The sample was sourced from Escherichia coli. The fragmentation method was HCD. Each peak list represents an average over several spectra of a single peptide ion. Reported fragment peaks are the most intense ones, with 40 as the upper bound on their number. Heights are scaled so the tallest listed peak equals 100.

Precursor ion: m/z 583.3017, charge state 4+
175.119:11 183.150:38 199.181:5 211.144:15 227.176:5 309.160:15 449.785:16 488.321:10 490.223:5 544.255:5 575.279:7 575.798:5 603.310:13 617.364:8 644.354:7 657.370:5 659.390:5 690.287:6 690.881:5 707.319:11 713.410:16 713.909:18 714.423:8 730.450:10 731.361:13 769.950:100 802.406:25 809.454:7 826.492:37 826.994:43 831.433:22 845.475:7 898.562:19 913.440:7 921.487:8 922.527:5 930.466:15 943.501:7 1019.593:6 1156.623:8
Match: GLLKPEEIVTHYMPFEEAAR
Reliability: low
Alternatives: none close
Ions assigned: 175.12 y1, 575.28 y5, 690.88 b12^2